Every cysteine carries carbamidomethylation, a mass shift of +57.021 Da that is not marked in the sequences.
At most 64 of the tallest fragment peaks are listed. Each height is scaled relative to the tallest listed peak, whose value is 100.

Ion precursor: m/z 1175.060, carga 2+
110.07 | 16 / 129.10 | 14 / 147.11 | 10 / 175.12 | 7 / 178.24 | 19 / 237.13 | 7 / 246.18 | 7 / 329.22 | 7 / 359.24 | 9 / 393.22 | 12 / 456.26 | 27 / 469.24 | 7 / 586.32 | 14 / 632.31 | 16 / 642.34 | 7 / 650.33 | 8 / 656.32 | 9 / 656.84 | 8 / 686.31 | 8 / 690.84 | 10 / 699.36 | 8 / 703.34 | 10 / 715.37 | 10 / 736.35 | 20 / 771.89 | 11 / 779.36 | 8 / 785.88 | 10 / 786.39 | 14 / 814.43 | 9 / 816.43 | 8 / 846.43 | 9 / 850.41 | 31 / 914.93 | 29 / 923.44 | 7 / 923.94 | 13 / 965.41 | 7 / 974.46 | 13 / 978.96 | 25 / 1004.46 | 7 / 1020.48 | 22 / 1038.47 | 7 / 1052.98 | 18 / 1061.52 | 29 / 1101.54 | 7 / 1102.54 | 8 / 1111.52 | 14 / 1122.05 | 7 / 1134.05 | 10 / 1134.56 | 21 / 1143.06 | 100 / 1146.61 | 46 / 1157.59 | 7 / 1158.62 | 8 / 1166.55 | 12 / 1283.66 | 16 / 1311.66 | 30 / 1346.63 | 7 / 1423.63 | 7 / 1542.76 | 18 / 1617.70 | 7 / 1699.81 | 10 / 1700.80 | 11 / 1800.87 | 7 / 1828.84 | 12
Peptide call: ALRDWGFTNIHCVEEQM(ox)VK
How sure: 99%
Elemental formula: C102H157N29O31S2
Matched intensity: 61%
Bond coverage: 13 of 18
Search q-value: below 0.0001
Precursor neutral mass: 2348.105 Da
Order not shown by the fragments: A1-D4, T8-N9, I10-H11
Peaks accounted for:
110.07 | 16 [immonium H] / 129.10 | 14 [y1-18] / 147.11 | 10 [y1] / 175.12 | 7 [?] / 178.24 | 19 [?] / 237.13 | 7 [?] / 246.18 | 7 [y2] / 329.22 | 7 [y3-64] / 359.24 | 9 [?] / 393.22 | 12 [y3] / 456.26 | 27 [b4] / 469.24 | 7 [?] / 586.32 | 14 [y5-64] / 632.31 | 16 [y5-18] / 642.34 | 7 [b5] / 650.33 | 8 [y5] / 656.32 | 9 [?] / 656.84 | 8 [?] / 686.31 | 8 [?] / 690.84 | 10 [?] / 699.36 | 8 [b6] / 703.34 | 10 [?] / 715.37 | 10 [y6-64] / 736.35 | 20 [b12^2] / 771.89 | 11 [?] / 779.36 | 8 [y6] / 785.88 | 10 [b13^2] / 786.39 | 14 [b13^2+i] / 814.43 | 9 [y7-64] / 816.43 | 8 [?] / 846.43 | 9 [b7] / 850.41 | 31 [b14^2] / 914.93 | 29 [b15^2] / 923.44 | 7 [?] / 923.94 | 13 [?] / 965.41 | 7 [?] / 974.46 | 13 [y8-64] / 978.96 | 25 [b16^2] / 1004.46 | 7 [?] / 1020.48 | 22 [?] / 1038.47 | 7 [y8] / 1052.98 | 18 [?] / 1061.52 | 29 [b9] / 1101.54 | 7 [?] / 1102.54 | 8 [?] / 1111.52 | 14 [y9-64] / 1122.05 | 7 [?] / 1134.05 | 10 [?] / 1134.56 | 21 [?] / 1143.06 | 100 [precursor-64^2] / 1146.61 | 46 [?] / 1157.59 | 7 [?] / 1158.62 | 8 [?] / 1166.55 | 12 [precursor-17^2] / 1283.66 | 16 [a11] / 1311.66 | 30 [b11] / 1346.63 | 7 [?] / 1423.63 | 7 [?] / 1542.76 | 18 [?] / 1617.70 | 7 [?] / 1699.81 | 10 [b14] / 1700.80 | 11 [?] / 1800.87 | 7 [?] / 1828.84 | 12 [b15]

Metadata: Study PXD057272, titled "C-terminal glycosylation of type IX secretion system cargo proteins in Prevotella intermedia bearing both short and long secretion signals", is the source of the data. Origin (species): Prevotella intermedia ATCC 25611 = DSM 20706. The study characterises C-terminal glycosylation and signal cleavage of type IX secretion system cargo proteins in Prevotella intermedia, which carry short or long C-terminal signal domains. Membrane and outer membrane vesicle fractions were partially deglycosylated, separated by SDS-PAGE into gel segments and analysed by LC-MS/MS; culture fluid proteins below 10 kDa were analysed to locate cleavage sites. Conditions of this sample: strain: ATCC 25611; medium: brain-heart infusion and tryptic soy broth with hemin, vitamin K and cysteine; time: 24 h growth. Proteins were proteolysed with trypsin. Run on Orbitrap Fusion Lumos.